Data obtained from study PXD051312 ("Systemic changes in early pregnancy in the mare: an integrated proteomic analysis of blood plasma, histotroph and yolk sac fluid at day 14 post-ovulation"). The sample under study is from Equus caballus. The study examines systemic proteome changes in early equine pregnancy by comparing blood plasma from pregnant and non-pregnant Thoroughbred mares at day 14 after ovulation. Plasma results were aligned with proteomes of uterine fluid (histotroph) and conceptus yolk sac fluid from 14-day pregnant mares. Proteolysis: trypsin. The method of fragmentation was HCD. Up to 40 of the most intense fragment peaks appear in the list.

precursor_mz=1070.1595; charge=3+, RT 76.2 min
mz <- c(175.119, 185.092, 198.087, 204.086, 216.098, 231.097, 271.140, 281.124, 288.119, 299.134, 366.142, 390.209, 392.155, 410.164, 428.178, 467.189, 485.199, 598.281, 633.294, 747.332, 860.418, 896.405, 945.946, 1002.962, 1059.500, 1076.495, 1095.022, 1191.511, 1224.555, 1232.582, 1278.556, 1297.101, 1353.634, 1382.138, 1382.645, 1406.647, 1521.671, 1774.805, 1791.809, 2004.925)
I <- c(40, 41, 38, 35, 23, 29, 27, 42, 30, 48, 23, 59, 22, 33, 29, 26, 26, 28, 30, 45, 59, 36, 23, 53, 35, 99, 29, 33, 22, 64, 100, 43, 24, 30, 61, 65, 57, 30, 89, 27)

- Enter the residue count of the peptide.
  A total of 32 residues.

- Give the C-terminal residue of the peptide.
  That is arginine (R).

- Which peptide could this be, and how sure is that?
  GGTTEGLEGSMAINVGNVDKSDSELNNEGSAR
Confidence in the match: 99%

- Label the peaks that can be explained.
  y1 (175.119); y4 (390.209); y6 (633.294); y7 (747.332); y8 (860.418); y10 (1076.495); y11 (1191.511); y12 (1278.556); y13 (1406.647); y14 (1521.671); y17 (1791.809); y17^2 (896.405); y18^2 (945.946); y19 (2004.925); y19^2 (1002.962); y20^2 (1059.500); y21^2 (1095.022); y24^2 (1232.582); y25^2 (1297.101); y26^2 (1353.634); y27^2 (1382.138); b3 (216.098); y17-NH3 (1774.805); b3-H2O (198.087); b4-H2O (299.134); b5-H2O (428.178); b6-H2O (485.199); b7-H2O (598.281); int(TE) (231.097); int(NVG) (271.140); int(TEG) (288.119); y27^2 M+1 (1382.645)

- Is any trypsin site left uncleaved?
  1 (after K20).

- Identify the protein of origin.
  Plasma membrane ascorbate-dependent reductase CYBRD1 (CYBRD1, A0A9L0RGX1), residues 290 to 321.

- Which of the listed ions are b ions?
  b3.

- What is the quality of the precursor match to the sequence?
  Theoretical m/z 1070.1601; mass error -0.6 ppm.